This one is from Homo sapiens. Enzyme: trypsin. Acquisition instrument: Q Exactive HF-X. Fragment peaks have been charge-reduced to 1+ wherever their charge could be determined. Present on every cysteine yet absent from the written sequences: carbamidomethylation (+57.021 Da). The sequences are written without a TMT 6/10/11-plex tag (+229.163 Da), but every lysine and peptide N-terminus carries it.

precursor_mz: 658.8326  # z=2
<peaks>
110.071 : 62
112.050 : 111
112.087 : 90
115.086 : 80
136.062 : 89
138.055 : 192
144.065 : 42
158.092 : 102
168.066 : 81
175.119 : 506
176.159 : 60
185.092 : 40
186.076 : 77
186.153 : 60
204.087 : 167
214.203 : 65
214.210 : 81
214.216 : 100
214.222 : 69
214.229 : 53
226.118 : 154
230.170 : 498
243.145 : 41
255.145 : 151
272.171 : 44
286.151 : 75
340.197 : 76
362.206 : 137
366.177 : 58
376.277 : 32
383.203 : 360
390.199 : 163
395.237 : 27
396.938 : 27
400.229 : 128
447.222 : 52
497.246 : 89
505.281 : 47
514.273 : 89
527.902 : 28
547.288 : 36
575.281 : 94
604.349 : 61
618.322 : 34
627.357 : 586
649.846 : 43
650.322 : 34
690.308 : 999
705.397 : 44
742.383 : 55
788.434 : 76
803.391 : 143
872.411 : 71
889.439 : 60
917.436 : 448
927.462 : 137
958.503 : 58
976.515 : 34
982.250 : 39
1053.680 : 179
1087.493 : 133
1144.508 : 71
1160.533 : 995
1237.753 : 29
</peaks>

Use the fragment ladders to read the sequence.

The precursor, m/z 658.8326 with charge state 2+, has neutral mass 1315.651 Da.

y ladder (C-terminus first), start = water + proton (19.018):
y1 175.119: +156.101 = R
y3 400.229: +225.110 = a gap that fits P + Q (order open)
y4 514.273: +114.044 = N
y5 627.357: +113.084 = L/I
y6 742.383: +115.026 = D
y8 927.462: +185.079 = a gap that fits A + N, or G + Q (order open)
From the final y ion to the whole peptide (MH+): 389.20 = C(+57.02) with the terminal +229.16

b-ion series, N-terminus onward, starting at 1.007 (a proton):
b1 390.199: +389.192 = C(+57.02) with the terminal +229.16
b2 447.222: +57.023 = G
b3 575.281: +128.059 = Q
b4 690.308: +115.027 = D
b5 803.391: +113.083 = L/I
b6 917.436: +114.045 = N
End of the b ladder to MH+ - H2O: 381.21 = a gap (residues unknown)

Partial sequence: CGQDLN<gap 225.110>R. L stands for leucine or isoleucine, which have the same mass.

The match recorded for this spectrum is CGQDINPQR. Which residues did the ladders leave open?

PQ weighs 225.111, for the gap of 225.110.
The peptide's calculated mass is 1315.651 Da.

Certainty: 99%
Fragment matches: 112.087: R-NH3 immonium, 158.092: y1-NH3+, 175.119: y1+, 226.118: int PQ, 230.170: cleaved tag, 286.151: y2-NH3+, 362.206: a1+, 383.203: y3-NH3+, 390.199: b1+, 400.229: y3+, 447.222: b2+, 497.246: y4-NH3+, 514.273: y4+, 547.288: a3+, 575.281: b3+, 627.357: y5+, 650.322: precursor-NH3++, 690.308: b4+, 742.383: y6+, 803.391: b5+, 889.439: a6+, 917.436: b6+, 927.462: y8+